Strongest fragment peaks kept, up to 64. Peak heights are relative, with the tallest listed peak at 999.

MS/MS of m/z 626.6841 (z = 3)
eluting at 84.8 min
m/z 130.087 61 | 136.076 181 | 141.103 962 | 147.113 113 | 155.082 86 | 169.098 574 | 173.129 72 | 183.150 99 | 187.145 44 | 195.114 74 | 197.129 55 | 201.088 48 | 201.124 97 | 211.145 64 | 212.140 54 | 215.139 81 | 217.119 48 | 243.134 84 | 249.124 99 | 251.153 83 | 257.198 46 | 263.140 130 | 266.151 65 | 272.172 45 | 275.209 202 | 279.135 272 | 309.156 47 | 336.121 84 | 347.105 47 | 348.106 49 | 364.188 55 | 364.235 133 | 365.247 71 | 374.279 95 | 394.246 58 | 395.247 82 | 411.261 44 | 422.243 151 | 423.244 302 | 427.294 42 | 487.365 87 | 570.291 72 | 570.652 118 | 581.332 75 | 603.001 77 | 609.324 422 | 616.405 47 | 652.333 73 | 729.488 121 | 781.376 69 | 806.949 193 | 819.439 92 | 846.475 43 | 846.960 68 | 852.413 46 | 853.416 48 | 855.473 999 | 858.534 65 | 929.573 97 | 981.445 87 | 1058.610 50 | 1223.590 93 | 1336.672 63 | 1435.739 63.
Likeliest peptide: APPPLTNEEAELELVKK (firm, 99%)
Chemical formula: C84H140N20O28; Precursor mass error: +8.4 ppm; Share of listed intensity explained: 58%; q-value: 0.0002; Protein match: ADF-H domain-containing protein (NEMVEDRAFT_v1g181605, A7RT59); Location: 143-159; Protein's organism: Nematostella vectensis; Precursor neutral mass: 1877.030 Da
Peak identities:
147.113	y1
275.209	y2
374.279	y3
487.365	y4
616.405	y5
729.488	y6
365.247	y6^2
858.534	y7
929.573	y8
1058.610	y9
806.949	y14^2
855.473	y15^2
570.652	y15^3
603.001	y16^3
169.098	b2
266.151	b3
130.087	y1-NH3
257.198	y2-H2O
846.475	y15-H2O^2
846.960	y15-NH3^2
141.103	a2
183.150	PL-CO internal
187.145	LT-CO internal
195.114	PP internal
197.129	LT-H2O internal
201.088	EA internal
211.145	PL internal
215.139	LT internal
243.134	EL internal
652.333	PPLTNE internal

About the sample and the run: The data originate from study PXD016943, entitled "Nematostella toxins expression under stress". Biological source: Nematostella vectensis. Recorded for this sample: material: whole polyps (3 females pooled); strain: North Carolina population; treatment: control (20 °C, normal conditions). Proteins were proteolysed with trypsin. The measurements used Q Exactive as the mass spectrometer and HCD for fragmentation.